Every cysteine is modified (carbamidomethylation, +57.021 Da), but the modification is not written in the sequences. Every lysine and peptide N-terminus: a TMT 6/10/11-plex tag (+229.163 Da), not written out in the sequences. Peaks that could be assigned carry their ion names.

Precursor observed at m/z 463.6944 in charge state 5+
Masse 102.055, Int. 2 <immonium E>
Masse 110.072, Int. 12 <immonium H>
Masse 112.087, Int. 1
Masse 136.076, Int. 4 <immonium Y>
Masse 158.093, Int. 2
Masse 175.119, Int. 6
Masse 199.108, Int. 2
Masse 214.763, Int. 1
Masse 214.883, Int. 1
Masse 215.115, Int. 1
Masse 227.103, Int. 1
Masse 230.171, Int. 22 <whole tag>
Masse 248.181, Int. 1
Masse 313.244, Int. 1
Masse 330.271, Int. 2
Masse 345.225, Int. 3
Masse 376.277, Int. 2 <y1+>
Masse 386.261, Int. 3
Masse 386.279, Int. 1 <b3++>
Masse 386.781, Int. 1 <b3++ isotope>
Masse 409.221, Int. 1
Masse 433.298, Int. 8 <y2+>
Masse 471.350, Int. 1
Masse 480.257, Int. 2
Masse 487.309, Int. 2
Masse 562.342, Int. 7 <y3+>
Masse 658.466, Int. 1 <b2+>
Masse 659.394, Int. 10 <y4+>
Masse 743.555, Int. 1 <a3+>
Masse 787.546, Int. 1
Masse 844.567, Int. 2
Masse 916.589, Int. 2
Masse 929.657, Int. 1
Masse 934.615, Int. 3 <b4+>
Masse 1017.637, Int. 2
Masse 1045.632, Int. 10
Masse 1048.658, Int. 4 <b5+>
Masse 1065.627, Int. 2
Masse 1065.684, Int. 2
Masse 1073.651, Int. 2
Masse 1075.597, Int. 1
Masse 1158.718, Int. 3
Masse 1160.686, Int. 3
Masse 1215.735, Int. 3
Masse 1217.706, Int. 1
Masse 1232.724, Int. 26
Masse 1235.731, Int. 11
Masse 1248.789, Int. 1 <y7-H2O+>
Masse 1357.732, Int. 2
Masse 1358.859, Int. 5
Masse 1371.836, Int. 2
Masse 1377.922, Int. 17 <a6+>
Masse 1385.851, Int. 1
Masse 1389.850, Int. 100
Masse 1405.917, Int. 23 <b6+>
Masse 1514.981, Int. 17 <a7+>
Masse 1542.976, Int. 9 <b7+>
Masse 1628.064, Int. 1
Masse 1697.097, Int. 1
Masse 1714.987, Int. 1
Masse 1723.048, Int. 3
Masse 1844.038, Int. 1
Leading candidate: KALYNKHLPEGK
Confidence in the match: 0.99
Mass error: +0.5 ppm | Matched intensity: 40% | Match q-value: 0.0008 | Source protein: Protein RRP5 homolog (PDCD11, Q14690) | Organism: Homo sapiens | Neutral mass: 2313.436 Da

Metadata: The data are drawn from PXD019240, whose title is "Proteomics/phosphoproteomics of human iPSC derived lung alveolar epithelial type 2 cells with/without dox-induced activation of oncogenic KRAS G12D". Material from Homo sapiens was analysed. Conditions of this sample: strain: iPSC line with NKX2-1 GFP and SFTPC tdTomato reporters; material: iPSC-derived alveolar epithelial type 2 cells; genotype: doxycycline-inducible KRAS G12D in AAVS1; extract: whole proteome; tmt mix: doxycycline vs vehicle. Digestion: trypsin. The peptides were measured on Q Exactive HF-X. The software merged each recognised isotope cluster into one peak at charge 1.